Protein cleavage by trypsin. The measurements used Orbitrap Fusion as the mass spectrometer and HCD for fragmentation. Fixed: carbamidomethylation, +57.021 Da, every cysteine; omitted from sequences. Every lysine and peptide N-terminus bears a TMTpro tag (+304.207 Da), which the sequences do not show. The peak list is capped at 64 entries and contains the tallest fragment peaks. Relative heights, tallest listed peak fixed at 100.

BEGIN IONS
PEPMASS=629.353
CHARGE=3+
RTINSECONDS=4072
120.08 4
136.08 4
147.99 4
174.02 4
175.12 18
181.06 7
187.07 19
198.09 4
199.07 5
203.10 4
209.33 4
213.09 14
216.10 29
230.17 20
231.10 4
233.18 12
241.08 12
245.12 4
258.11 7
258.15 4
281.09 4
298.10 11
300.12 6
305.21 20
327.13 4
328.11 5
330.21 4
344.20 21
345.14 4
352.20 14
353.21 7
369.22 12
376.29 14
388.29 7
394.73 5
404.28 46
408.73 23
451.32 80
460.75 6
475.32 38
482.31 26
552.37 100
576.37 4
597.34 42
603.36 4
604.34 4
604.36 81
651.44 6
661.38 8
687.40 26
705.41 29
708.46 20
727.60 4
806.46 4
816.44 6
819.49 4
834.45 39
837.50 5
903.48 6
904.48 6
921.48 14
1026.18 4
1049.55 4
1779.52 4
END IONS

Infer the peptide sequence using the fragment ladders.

With m/z 629.353 and charge 3+, the precursor has a neutral mass of 1885.037 Da.

y ions read from the C-terminal end; the starting point is water plus a proton (19.018):
y1 451.32: +432.30 = K(+304.21)
y2 552.37: +101.05 = T
y3 651.44: +99.07 = V
y4 708.46: +57.02 = G
y5 837.50: +129.04 = E
From the last y ion to the whole peptide (MH+): 1048.54 = an unresolved gap

b series, N-terminal end first, starting from the mass of a proton (1.007):
b1 404.28: +403.27 = V with the terminal +304.21
b2 475.32: +71.04 = A
b3 604.36: +129.04 = E
b4 705.41: +101.05 = T
b5 834.45: +129.04 = E
b6 921.48: +87.03 = S
b7 1049.55: +128.07 = Q

For the matched peptide, VAETESQEGVTK, the calculated mass is 1885.029 Da.

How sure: confident
Peak identities:
y1	451.32
y2	552.37
y3	651.44
y4	708.46
y5	837.50
b1	404.28
b2	475.32
b3	604.36
b4	705.41
b5	834.45
b6	921.48
b7	1049.55
y5-18	819.49
b4-18	687.40
b5-18	816.44
b6-18	903.48
a1	376.29
a3	576.37
a5	806.46
internal EG	187.07
internal SQ-18	198.09
internal ET-28	203.10
internal ET-18	213.09
internal SQ	216.10
internal ET	231.10
internal QE	258.11
internal GVT	258.15
internal ESQ-18	327.13
internal ESQ	345.14
tag ion	305.21
b6-18 M+1	904.48